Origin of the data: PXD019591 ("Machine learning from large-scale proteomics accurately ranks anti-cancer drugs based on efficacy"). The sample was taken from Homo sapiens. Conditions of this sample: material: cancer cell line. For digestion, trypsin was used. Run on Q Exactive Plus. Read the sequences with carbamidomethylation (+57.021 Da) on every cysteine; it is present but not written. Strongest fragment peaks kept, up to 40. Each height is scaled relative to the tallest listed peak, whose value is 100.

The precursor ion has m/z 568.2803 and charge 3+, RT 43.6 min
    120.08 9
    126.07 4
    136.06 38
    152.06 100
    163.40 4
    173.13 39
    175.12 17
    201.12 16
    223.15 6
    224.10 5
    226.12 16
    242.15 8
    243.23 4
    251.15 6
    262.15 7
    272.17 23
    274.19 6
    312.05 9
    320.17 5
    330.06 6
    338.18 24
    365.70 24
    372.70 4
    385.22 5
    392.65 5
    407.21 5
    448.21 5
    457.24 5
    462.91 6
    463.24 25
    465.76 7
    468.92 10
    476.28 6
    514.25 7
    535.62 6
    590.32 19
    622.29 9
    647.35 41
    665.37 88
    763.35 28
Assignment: SLHINNIS[Phospho]PGNTISR (firm)
Modifications: phosphorylation on S8
Theoretical neutral mass: 1701.8199 Da
Share of listed intensity explained: 28%
Source protein: Ras and EF-hand domain-containing protein (RASEF, Q8IZ41)
Residues: 370-384
Measured neutral mass: 1701.819 Da
Fragment annotation:
a2	173.13
y1	175.12
b2	201.12
y2	262.15
b3-H2O	320.17
b3	338.18
y8-H3PO4^2	407.21
y4	476.28
parent-H3PO4^3	535.62
y5	590.32
y6	647.35